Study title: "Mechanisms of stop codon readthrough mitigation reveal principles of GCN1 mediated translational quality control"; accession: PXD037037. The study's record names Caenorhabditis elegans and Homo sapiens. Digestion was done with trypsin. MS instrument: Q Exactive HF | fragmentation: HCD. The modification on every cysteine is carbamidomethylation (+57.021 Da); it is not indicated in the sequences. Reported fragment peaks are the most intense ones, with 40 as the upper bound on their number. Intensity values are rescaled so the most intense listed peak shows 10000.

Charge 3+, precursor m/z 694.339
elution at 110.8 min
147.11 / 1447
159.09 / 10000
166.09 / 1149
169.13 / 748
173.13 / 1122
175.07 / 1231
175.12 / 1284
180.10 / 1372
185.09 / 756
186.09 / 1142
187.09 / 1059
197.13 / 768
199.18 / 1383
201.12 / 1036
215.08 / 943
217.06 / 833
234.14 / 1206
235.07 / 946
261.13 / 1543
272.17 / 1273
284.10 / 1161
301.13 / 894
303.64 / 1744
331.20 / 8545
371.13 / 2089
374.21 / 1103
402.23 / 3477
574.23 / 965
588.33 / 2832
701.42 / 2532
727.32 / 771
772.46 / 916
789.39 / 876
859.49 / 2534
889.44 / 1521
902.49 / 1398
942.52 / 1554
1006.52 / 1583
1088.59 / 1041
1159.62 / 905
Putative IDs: {"DSWNAGIMTVM[Oxidation]SALSVAPSK": "probable"}
Formula: C89H145N23O30S2
Calculated monoisotopic mass: 2079.9969 Da
Backbone bonds with an ion: 10 of 19
From protein: MICOS complex subunit MIC13 (MICOS13, Q5XKP0)
Labelled peaks: 147.11 -> y1; 234.14 -> y2; 331.20 -> y3; 402.23 -> y4; 588.33 -> y6; 701.42 -> y7; 772.46 -> y8; 859.49 -> y9; 1006.52 -> y10; 574.23 -> b5; 942.52 -> y10-CH4SO; 371.13 -> b3-H2O; 175.07 -> a2; 173.13 -> TV-CO internal; 185.09 -> PS internal; 186.09 -> NA internal; 201.12 -> TV internal; 217.06 -> M[Oxidation]S-H2O internal; 235.07 -> M[Oxidation]S internal; 301.13 -> WN internal; 159.09 -> Imm-W